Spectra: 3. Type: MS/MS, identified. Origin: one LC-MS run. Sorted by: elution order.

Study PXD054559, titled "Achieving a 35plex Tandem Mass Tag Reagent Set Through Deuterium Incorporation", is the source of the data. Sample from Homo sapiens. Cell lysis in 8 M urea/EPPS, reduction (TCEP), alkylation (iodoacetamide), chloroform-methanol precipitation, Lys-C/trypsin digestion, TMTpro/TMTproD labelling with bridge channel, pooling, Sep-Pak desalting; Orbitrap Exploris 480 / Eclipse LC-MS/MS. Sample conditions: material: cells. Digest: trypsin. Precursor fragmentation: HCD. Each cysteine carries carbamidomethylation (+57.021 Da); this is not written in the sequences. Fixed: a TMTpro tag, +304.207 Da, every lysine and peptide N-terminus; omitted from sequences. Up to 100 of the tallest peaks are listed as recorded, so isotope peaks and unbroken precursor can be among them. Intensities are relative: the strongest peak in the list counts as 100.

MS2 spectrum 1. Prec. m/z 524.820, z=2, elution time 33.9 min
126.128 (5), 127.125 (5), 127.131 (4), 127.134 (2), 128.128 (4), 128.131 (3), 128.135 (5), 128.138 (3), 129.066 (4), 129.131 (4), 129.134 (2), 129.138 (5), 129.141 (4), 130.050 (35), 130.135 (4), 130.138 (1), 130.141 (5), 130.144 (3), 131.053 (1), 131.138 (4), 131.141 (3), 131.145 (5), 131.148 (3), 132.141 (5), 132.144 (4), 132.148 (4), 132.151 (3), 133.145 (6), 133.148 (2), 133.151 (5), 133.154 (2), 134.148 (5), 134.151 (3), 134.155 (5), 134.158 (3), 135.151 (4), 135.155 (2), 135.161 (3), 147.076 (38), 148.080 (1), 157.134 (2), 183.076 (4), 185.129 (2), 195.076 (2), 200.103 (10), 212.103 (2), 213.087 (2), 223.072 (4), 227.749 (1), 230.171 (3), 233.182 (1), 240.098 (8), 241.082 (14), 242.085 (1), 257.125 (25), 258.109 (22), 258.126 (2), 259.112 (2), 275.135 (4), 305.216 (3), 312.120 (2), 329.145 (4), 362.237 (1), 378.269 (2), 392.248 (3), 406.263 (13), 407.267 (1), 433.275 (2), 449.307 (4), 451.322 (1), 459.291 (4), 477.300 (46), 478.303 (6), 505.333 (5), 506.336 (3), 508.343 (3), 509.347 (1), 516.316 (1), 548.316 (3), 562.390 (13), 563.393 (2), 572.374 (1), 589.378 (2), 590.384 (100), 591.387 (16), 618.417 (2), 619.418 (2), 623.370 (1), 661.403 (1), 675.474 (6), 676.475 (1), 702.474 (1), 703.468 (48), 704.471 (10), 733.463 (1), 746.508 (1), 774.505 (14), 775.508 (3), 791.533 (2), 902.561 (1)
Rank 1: TALLAQQ
Conf.: 99%
Alternative assignments: none
Explained peaks:
  147.08 y1
  275.14 y2
  406.26 b1
  477.30 b2
  590.38 b3
  703.47 b4
  774.51 b5
  902.56 b6
  129.07 y1-18
  257.13 y2-18
  258.11 y2-17
  329.15 y3-17
  459.29 b2-18
  572.37 b3-18
  378.27 a1
  449.31 a2
  562.39 a3
  675.47 a4
  746.51 a5
  157.13 int. AL-28
  185.13 int. AL
  200.10 int. AQ
  305.22 intact tag
  126.13 tag reporter
  127.13 tag reporter
  127.13 tag reporter
  127.13 tag reporter
  128.13 tag reporter
  128.13 tag reporter
  128.14 tag reporter
  128.14 tag reporter
  129.13 tag reporter
  129.13 tag reporter
  129.14 tag reporter
  129.14 tag reporter
  130.14 tag reporter
  130.14 tag reporter
  130.14 tag reporter
  130.14 tag reporter
  131.14 tag reporter
  131.14 tag reporter
  131.15 tag reporter
  131.15 tag reporter
  132.14 tag reporter
  132.14 tag reporter
  132.15 tag reporter
  132.15 tag reporter
  133.15 tag reporter
  133.15 tag reporter
  133.15 tag reporter
  133.15 tag reporter
  134.15 tag reporter
  134.15 tag reporter
  134.16 tag reporter
  134.16 tag reporter
  135.15 tag reporter
  135.16 tag reporter
  135.16 tag reporter
  148.08 y1+i
  258.13 y2-18+i
  259.11 y2-17+i
  407.27 b1+i
  478.30 b2+i
  563.39 a3+i
  591.39 b3+i
  676.48 a4+i
  704.47 b4+i
  775.51 b5+i

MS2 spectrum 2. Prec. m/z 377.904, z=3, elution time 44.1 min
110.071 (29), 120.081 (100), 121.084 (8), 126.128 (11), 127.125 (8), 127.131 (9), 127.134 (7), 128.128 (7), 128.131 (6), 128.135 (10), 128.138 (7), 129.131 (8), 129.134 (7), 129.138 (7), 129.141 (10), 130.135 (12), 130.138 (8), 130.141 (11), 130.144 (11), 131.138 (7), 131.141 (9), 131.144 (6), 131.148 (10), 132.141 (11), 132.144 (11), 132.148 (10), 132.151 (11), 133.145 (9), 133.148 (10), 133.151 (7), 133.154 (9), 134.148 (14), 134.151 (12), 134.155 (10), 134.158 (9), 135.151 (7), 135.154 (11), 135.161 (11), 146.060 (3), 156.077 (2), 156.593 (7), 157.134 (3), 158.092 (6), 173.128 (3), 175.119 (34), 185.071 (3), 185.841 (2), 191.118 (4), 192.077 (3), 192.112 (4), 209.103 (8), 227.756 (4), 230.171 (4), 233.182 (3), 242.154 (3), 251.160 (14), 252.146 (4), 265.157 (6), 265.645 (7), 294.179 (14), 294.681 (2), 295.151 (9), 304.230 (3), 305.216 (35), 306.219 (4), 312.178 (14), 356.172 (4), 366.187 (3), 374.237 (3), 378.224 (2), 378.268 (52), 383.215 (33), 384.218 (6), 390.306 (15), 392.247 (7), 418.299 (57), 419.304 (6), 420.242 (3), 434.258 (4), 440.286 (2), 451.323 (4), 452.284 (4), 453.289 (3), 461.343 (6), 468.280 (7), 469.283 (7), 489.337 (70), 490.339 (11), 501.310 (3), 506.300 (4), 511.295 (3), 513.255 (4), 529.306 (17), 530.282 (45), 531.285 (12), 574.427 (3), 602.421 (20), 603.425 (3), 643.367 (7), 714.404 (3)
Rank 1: LALFAHR
Conf.: 99%
Alternative assignments: none
Explained peaks:
  175.12 y1
  312.18 y2
  156.59 y2^2
  383.22 y3
  192.11 y3^2
  530.28 y4
  265.65 y4^2
  643.37 y5
  714.40 y6
  418.30 b1
  489.34 b2
  602.42 b3
  158.09 y1-17
  295.15 y2-17
  366.19 y3-17
  513.26 y4-17
  390.31 a1
  461.34 a2
  574.43 a3
  209.10 int. AH
  356.17 int. FAH
  110.07 immonium H
  120.08 immonium F
  305.22 intact tag
  126.13 tag reporter
  127.13 tag reporter
  127.13 tag reporter
  127.13 tag reporter
  128.13 tag reporter
  128.13 tag reporter
  128.14 tag reporter
  128.14 tag reporter
  129.13 tag reporter
  129.13 tag reporter
  129.14 tag reporter
  129.14 tag reporter
  130.14 tag reporter
  130.14 tag reporter
  130.14 tag reporter
  130.14 tag reporter
  131.14 tag reporter
  131.14 tag reporter
  131.14 tag reporter
  131.15 tag reporter
  132.14 tag reporter
  132.14 tag reporter
  132.15 tag reporter
  132.15 tag reporter
  133.15 tag reporter
  133.15 tag reporter
  133.15 tag reporter
  133.15 tag reporter
  134.15 tag reporter
  134.15 tag reporter
  134.16 tag reporter
  134.16 tag reporter
  135.15 tag reporter
  135.15 tag reporter
  135.16 tag reporter
  121.08 immonium F+i
  306.22 intact tag+i
  384.22 y3+i
  419.30 b1+i
  490.34 b2+i
  531.29 y4+i
  603.43 b3+i

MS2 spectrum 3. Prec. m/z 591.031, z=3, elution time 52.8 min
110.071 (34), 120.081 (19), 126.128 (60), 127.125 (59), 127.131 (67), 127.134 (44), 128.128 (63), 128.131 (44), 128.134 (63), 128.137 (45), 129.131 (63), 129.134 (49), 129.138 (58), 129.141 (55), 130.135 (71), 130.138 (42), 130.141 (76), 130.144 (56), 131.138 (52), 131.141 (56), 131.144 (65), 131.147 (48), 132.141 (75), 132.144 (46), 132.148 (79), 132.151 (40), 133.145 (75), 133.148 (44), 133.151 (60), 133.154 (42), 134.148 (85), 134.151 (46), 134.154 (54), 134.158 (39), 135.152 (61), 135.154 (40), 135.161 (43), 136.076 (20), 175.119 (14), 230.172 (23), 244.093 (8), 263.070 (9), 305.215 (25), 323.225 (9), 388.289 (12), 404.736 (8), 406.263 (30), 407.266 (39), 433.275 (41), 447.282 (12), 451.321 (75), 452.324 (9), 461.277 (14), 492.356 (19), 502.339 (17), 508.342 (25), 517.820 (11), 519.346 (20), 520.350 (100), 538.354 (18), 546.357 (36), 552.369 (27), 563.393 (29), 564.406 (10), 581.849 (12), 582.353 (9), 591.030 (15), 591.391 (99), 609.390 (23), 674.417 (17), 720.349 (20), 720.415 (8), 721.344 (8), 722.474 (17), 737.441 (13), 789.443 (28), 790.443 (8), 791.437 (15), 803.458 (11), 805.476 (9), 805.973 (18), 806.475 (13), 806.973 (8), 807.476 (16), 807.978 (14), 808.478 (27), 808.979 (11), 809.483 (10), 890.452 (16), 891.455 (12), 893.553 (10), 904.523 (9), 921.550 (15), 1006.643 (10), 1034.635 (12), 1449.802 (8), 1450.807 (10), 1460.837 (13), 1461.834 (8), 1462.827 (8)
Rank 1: RFEALLQTGK
Conf.: 99%
Alternative assignments: none
Explained peaks:
  451.32 y1
  508.34 y2
  609.39 y3
  404.74 b4^2
  921.55 b5
  461.28 b5^2
  1034.64 b6
  517.82 b6^2
  581.85 b7^2
  720.42 y4-17
  791.44 b4-17
  904.52 b5-17
  893.55 a5
  1006.64 a6
  591.03 prec^3
  120.08 immonium F
  305.22 intact tag
  126.13 tag reporter
  127.13 tag reporter
  127.13 tag reporter
  127.13 tag reporter
  128.13 tag reporter
  128.13 tag reporter
  128.13 tag reporter
  128.14 tag reporter
  129.13 tag reporter
  129.13 tag reporter
  129.14 tag reporter
  129.14 tag reporter
  130.14 tag reporter
  130.14 tag reporter
  130.14 tag reporter
  130.14 tag reporter
  131.14 tag reporter
  131.14 tag reporter
  131.14 tag reporter
  131.15 tag reporter
  132.14 tag reporter
  132.14 tag reporter
  132.15 tag reporter
  132.15 tag reporter
  133.15 tag reporter
  133.15 tag reporter
  133.15 tag reporter
  133.15 tag reporter
  134.15 tag reporter
  134.15 tag reporter
  134.15 tag reporter
  134.16 tag reporter
  135.15 tag reporter
  135.15 tag reporter
  135.16 tag reporter
  452.32 y1+i
  582.35 b7^2+i